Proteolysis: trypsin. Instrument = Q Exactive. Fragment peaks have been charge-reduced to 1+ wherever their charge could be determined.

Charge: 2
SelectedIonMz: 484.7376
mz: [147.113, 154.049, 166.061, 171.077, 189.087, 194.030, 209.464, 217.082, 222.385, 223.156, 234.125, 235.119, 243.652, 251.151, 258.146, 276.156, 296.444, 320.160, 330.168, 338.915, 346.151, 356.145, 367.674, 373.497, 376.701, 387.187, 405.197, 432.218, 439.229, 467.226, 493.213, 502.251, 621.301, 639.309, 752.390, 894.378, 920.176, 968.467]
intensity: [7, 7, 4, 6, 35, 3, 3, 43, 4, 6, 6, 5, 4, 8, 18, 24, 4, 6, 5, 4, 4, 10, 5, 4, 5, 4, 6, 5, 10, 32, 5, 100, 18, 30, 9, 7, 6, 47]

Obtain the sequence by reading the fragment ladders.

Neutral precursor mass: 967.461 Da, from m/z 484.7376 at charge 2+.

y ladder from the C-terminus, baseline water + proton = 19.018:
y1 147.113: +128.095 = K
y2 276.156: +129.043 = E
y3 405.197: +129.041 = E
y4 502.251: +97.054 = P
y5 639.309: +137.058 = H
y6 752.390: +113.081 = L/I
Whole peptide (MH+) minus the last y ion: 216.08 = a gap (could be C + L/I, or D + T, or E + S, in either order)

In the b series, reading runs from the N-terminus and begins at a proton (1.007):
b2 217.082: +216.075 = a gap (could be C + L/I, or D + T, or E + S, in either order)
b3 330.168: +113.086 = L/I
b4 467.226: +137.058 = H

So far the sequence reads [216.075 Da]LHPEEK, with masses in place of the unread parts. Each L may be isoleucine.

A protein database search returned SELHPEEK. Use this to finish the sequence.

216.075: SE, 216.075 by calculation
The whole peptide comes to 967.461 Da, against 967.461 measured.

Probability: 0.99
Peak assignments: 147.113 y1; 189.087 a2; 217.082 b2; 223.156 internal LH-CO; 235.119 internal HP; 251.151 internal LH; 258.146 y2-H2O; 276.156 y2; 320.160 y5++; 330.168 b3; 356.145 internal PEE; 376.701 y6++; 387.187 y3-H2O; 405.197 y3; 432.218 y7-H2O++; 439.229 a4; 467.226 b4; 502.251 y4; 621.301 y5-H2O; 639.309 y5; 752.390 y6; 968.467 precursor